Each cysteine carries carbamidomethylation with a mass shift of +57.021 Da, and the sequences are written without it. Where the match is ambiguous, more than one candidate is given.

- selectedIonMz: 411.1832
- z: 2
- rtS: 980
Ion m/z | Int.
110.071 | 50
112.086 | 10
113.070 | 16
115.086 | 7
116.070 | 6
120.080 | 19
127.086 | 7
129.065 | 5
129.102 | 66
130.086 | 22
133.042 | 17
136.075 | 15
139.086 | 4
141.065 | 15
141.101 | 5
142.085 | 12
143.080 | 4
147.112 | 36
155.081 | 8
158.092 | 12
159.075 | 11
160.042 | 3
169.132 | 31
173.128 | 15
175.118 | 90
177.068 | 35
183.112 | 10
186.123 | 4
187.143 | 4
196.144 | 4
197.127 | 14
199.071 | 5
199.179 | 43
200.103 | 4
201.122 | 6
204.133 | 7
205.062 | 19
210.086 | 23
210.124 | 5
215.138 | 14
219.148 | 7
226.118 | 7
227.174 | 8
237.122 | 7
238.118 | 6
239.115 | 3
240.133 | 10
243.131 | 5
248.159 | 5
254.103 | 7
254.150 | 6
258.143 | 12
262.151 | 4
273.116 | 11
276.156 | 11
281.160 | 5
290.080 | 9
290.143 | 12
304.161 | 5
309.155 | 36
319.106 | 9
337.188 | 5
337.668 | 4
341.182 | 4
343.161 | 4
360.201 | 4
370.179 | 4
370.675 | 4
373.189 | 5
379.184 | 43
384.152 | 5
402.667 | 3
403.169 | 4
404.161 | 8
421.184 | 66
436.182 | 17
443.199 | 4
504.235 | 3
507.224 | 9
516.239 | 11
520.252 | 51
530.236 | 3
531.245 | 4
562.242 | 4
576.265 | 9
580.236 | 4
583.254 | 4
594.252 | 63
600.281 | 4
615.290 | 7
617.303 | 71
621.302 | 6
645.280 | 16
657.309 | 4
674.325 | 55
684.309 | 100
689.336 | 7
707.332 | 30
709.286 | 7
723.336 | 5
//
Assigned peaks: 175.118 is y1+ +R; 290.143 is y2+ +D; 421.184 is y3+ +M; 520.252 is y4+ +V; 617.303 is y5+ +P; 309.155 is y5++; 674.325 is y6+ +G; 337.668 is y6++; 205.062 is b2+ +M[Oxidation]G; 158.092 is y1-NH3+; 273.116 is y2-NH3+; 403.169 is y3-H2O+; 404.161 is y3-NH3+; 600.281 is y5-NH3+; 141.065 is b2-CH4SO+; 238.118 is b3-CH4SO+; 337.188 is b4-CH4SO+; 583.254 is b6-CH4SO+; 177.068 is a2+; 379.184 is precursor-CH4SO++; 402.667 is precursor-NH3++; 254.150 is internal GPV; 112.086 is imm R-NH3
Peptide matches:
1. M[Oxidation]GPVMDR: 0.99
Mods: oxidation on M1; Chemical formula: C32H56N10O11S2; Precursor mass error: -6.4 ppm; Explained intensity: 37%; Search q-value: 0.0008; From protein: Heterogeneous nuclear ribonucleoprotein M (HNRNPM, P52272); Protein positions: 544-550; Taxon: Homo sapiens; Precursor neutral mass: 820.352 Da

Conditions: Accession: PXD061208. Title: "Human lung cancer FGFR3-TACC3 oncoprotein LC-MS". Source species: Homo sapiens. The study looks for interaction partners that may mediate oncogenesis driven by the FGFR3-TACC3 fusion in lung cancer. FLAG immunoprecipitates from A549 cells expressing FGFR3 or one of two FGFR3-TACC3 fusion variants (FTS, FTL) were analysed by label-free quantitative proteomics. Sample details: strain: A549; material: cell lysate immunoprecipitate; extract: anti-FLAG immunoprecipitation. Protein cleavage by trypsin. Data were collected with HCD fragmentation on Orbitrap Exploris 480.